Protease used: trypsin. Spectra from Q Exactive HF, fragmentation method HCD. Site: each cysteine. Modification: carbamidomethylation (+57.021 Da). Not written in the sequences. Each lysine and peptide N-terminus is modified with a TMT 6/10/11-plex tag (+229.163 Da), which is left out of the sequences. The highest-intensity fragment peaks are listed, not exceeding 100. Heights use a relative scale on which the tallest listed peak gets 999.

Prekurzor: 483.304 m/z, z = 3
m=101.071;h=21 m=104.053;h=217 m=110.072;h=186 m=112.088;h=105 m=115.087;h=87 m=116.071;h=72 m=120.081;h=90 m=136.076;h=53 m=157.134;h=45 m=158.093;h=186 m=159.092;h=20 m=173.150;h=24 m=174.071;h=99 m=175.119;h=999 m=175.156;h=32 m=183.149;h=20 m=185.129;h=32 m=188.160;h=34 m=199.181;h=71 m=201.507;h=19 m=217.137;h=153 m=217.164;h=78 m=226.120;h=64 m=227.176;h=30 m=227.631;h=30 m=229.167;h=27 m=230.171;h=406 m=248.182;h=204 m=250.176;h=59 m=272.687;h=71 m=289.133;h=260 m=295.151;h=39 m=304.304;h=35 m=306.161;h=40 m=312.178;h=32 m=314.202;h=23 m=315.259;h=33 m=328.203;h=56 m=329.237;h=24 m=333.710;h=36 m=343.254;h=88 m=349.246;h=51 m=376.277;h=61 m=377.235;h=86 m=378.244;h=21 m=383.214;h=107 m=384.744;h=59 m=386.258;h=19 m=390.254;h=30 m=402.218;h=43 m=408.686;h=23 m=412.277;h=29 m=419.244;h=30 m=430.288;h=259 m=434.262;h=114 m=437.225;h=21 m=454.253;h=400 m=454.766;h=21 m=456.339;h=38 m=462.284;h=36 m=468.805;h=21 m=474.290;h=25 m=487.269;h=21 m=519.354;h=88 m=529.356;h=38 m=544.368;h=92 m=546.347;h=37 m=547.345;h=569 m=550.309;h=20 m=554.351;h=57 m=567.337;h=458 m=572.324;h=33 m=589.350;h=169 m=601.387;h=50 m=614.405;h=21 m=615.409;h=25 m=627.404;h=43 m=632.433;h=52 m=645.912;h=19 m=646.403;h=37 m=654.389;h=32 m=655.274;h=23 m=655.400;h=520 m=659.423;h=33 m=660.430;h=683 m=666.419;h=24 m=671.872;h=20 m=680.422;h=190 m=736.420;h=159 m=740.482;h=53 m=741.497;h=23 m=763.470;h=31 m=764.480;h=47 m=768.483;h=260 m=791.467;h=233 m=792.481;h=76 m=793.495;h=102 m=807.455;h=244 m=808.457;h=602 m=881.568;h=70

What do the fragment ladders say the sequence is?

The precursor at m/z 483.304 with charge 3+ has a neutral mass of 1446.890 Da.

The y ladder begins at 19.018 (water plus a proton) and is read from the C-terminus:
y1 175.119: +156.101 = R
y2 312.178: +137.059 = H
y3 383.214: +71.036 = A
y4 454.253: +71.039 = A
y5 567.337: +113.084 = L/I
y6 680.422: +113.085 = L/I
Difference between MH+ and the last y ion: 767.48 = a gap that this step does not resolve

The b ions, taken from the N-terminus, build up from a proton (1.007):
b1 343.254: +342.247 = L/I with the terminal +229.16
b2 430.288: +87.034 = S
b4 655.400: +225.112 = a gap that could be P + Q
b5 768.483: +113.083 = L/I
b6 881.568: +113.085 = L/I

Reading, N- to C-terminus: LS[225.112 Da]LLLAAHR (unresolved stretches are given as masses). Leu and Ile weigh the same, so both are written L.

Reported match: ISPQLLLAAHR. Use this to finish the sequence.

PQ accounts for the 225.112 gap (calc. 225.111).
Calculated mass 1446.887 Da; observed 1446.890 Da.

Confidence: 0.99
What each peak is: 101.07 (Q immonium) | 110.07 (H immonium) | 112.09 (R-NH3 immonium) | 158.09 (y(1)-NH3) | 175.12 (y(1)) | 227.63 (y(4)^2) | 230.17 (intact tag) | 295.15 (y(2)-NH3) | 312.18 (y(2)) | 315.26 (a(1)) | 343.25 (b(1)) | 383.21 (y(3)) | 412.28 (b(2)-H2O) | 430.29 (b(2)) | 437.23 (y(4)-NH3) | 454.25 (y(4)) | 550.31 (y(5)-NH3) | 567.34 (y(5)) | 627.40 (a(4)) | 655.40 (b(4)) | 680.42 (y(6)) | 768.48 (b(5)) | 881.57 (b(6))